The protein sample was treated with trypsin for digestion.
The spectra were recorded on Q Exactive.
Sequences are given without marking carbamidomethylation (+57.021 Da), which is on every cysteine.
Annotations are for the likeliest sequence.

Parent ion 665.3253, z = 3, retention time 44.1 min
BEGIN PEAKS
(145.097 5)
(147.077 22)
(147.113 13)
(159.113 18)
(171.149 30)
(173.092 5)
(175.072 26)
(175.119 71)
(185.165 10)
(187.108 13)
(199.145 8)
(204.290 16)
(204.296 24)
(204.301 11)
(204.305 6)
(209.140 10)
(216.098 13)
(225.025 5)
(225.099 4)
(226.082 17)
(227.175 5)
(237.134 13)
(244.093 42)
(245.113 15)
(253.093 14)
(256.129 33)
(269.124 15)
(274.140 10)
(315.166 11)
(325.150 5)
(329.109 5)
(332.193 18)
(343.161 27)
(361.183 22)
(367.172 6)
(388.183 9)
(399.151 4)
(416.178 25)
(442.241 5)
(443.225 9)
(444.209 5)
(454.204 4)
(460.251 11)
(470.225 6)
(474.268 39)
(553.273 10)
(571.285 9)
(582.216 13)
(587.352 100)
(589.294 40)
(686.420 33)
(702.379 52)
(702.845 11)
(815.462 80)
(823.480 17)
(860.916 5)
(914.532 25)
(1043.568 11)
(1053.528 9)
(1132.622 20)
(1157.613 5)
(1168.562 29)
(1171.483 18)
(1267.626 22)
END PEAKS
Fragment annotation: 175.119 y1+; 361.183 y3+; 474.268 y4+; 587.352 y5+; 686.420 y6+; 823.480 y7+; 1053.528 y9+; 1168.562 y10+; 1267.626 y11+; 702.845 y12++; 860.916 y15++; 175.072 b2+; 274.140 b3+; 1171.483 b11+; 256.129 b3-H2O+; 343.161 b4-H2O+; 444.209 b5-H2O+; 147.077 a2+; 159.113 int SV-CO; 187.108 int SV; 209.140 int HV-CO; 225.099 int DH-CO; 227.175 int IL; 237.134 int HV; 253.093 int DH; 367.172 int TQH; 454.204 int STQH
What it could be: {"SSVSTQHVDDDHVILADR": "99%"}
Elemental formula: C82H132N26O32
Monoisotopic mass: 1992.9501 Da
Mass error: +2.0 ppm
Share of listed intensity explained: 49%
Bonds covered: 12 of 17
Observed mass: 1992.954 Da
Stretches of unproven order: S4-Q6, A16-D17